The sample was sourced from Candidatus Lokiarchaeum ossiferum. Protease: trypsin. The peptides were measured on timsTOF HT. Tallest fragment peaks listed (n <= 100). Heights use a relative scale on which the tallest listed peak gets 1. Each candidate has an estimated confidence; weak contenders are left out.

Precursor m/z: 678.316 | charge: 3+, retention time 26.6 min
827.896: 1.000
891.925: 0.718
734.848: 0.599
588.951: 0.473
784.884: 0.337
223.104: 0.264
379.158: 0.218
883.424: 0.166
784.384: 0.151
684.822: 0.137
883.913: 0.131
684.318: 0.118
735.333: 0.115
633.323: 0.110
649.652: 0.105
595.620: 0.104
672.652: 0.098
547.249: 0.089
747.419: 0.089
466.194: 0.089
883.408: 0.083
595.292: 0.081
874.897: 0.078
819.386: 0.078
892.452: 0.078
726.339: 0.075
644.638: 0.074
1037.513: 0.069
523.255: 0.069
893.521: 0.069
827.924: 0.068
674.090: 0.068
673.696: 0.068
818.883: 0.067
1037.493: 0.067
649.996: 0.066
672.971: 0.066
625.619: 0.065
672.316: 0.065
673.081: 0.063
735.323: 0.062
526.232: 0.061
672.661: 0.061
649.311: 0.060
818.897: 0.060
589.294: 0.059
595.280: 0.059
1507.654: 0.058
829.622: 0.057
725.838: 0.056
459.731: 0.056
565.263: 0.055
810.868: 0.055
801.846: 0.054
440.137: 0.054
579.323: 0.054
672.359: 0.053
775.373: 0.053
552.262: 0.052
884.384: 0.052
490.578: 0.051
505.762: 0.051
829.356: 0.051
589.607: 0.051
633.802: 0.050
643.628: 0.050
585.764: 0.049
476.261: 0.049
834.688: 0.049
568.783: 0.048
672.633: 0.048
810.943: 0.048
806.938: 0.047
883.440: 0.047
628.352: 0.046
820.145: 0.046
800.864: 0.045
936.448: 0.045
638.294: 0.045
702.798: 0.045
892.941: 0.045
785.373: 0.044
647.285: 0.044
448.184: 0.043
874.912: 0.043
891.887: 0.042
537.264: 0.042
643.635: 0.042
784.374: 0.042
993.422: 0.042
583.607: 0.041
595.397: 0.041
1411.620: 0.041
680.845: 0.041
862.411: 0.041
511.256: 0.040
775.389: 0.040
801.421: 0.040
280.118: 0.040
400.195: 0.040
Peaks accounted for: y7++ 400.20 | y8 +H 936.45 | y9 +T 1037.49 | y10++ +V 568.78 | y12++ +CQ 684.32 | y13++ +T 734.85 | y14++ +V 784.38 | y15++ +S 827.90 | y15+++ 552.26 | y16++ +Q 891.93 | b3 +SYQ 379.16 | b4 +S 466.19 | b5 +V 565.26 | y8-H2O++ 459.73 | y13-H2O++ 725.84 | y13-NH3++ 726.34 | y14-H2O++ 775.37 | y15-H2O++ 818.90 | y15-NH3++ 819.39 | y16-NH3++ 883.41 | b4-H2O 448.18 | b5-H2O 547.25 | a2 223.10 | a5 537.26 | p-H2O+++ 672.32 | p-NH3+++ 672.63 | p-H2O+++ isotope 672.65 | p-NH3+++ isotope 672.97 | y12++ isotope 684.82 | y16-NH3++ isotope 883.91
Top candidate: SYQSVTCQVTHEGHTVEK
Conf.: 0.99
Modifications: none
Elemental formula: C85H133N25O31S
Calculated mass: 2031.9320 Da
Neutral mass: 2031.926 Da
Stretches of unproven order: S1-Y2, C7-Q8, E12-K18